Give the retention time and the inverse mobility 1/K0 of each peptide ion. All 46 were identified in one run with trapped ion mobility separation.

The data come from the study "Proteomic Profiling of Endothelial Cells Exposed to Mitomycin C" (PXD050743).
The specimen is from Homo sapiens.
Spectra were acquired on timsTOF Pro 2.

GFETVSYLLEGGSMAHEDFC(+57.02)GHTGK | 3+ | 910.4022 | 49.0 min | 1.073
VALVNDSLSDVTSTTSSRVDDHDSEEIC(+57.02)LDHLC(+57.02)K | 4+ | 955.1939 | 40.6 min | 1.148
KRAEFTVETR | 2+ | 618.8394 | 9.3 min | 0.927
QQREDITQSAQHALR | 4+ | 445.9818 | 13.3 min | 0.797
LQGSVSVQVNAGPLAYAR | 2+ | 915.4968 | 38.7 min | 1.121
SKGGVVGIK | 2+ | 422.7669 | 8.4 min | 0.794
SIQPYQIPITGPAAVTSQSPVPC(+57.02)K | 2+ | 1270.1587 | 47.0 min | 1.351
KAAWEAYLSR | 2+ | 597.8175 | 27.8 min | 0.953
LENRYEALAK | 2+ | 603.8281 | 12.7 min | 0.985
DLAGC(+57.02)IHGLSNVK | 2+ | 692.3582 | 29.2 min | 1.018
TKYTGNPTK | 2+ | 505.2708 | 5.7 min | 0.837
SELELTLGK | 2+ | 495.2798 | 29.9 min | 0.836
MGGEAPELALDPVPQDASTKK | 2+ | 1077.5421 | 33.5 min | 1.282
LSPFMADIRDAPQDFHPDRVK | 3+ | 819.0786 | 38.6 min | 1.014
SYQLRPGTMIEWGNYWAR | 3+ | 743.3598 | 51.2 min | 0.908
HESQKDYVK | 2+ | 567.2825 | 5.1 min | 0.897
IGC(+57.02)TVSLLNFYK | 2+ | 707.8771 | 50.6 min | 1.012
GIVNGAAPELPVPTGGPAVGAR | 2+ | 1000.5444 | 43.9 min | 1.166
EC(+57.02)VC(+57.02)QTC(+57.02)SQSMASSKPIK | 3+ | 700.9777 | 11.7 min | 0.969
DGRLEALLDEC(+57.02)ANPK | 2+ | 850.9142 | 33.7 min | 1.084
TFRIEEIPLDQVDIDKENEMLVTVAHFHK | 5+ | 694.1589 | 54.6 min | 0.982
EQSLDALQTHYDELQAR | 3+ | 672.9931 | 29.9 min | 0.907
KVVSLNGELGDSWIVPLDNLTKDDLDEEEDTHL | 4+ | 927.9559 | 59.5 min | 1.123
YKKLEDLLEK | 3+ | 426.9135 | 22.7 min | 0.760
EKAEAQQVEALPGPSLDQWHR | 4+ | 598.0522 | 31.9 min | 0.909
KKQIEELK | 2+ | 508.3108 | 6.5 min | 0.879
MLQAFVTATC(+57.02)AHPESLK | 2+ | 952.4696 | 34.0 min | 1.237
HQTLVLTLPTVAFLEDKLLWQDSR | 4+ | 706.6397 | 61.7 min | 0.969
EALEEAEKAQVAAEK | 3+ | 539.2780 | 15.0 min | 0.851
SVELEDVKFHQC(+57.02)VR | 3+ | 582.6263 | 21.4 min | 0.851
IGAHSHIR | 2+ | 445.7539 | 5.6 min | 0.834
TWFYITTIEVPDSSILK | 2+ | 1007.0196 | 61.1 min | 1.205
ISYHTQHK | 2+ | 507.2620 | 5.4 min | 0.868
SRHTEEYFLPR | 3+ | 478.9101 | 17.4 min | 0.831
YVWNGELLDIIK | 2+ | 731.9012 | 59.1 min | 1.019
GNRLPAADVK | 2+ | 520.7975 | 10.0 min | 0.901
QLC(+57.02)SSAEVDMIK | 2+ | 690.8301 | 24.7 min | 1.023
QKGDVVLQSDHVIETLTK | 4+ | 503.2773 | 33.7 min | 0.794
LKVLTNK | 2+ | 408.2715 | 9.6 min | 0.787
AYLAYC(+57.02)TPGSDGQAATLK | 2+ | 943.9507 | 27.8 min | 1.159
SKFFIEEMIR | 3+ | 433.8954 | 42.9 min | 0.767
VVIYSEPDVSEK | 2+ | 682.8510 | 21.8 min | 0.989
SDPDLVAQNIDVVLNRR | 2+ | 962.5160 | 45.6 min | 1.193
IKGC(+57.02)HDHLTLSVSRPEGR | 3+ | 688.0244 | 12.5 min | 0.957
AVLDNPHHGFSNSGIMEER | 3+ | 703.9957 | 21.1 min | 0.922
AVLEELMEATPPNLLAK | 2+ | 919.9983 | 58.8 min | 1.188